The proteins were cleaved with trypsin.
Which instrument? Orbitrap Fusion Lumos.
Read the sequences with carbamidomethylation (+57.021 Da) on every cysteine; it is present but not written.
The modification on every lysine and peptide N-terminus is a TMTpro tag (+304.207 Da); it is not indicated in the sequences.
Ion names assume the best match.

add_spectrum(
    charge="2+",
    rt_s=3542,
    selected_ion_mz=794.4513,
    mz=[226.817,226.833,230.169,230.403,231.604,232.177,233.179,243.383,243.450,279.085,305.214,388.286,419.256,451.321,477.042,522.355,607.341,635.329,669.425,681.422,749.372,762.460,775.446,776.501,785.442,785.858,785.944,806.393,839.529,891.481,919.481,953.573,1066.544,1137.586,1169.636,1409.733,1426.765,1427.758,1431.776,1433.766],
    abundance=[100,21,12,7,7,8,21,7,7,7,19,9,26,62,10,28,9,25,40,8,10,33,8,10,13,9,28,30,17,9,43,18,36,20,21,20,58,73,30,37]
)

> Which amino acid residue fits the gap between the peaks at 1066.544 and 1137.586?
The separation is 71.042, consistent with alanine (A) at residue mass 71.037.

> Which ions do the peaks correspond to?
mz,ion
451.321,y1
522.355,y2
669.425,y3
839.529,y5
953.573,y6
1169.636,y8
419.256,b1
635.329,b3
749.372,b4
806.393,b5
919.481,b6
1066.544,b7
1137.586,b8
607.341,a3
891.481,a6
785.442,prec-H2O++
785.944,prec-NH3++
305.214,intact tag

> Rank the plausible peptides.
NSENGLFAK
Assignment confidence: very high
Next best: -

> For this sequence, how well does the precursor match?
We calculate m/z 794.4530, so the error is -2.1 ppm.

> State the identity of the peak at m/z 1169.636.
m/z 1169.636 = y8; the last 8 residues (SENGLFAK), charge 1+.

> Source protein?
PA14 domain-containing protein (Bd3184, Q6MIH4), residues 74 to 82.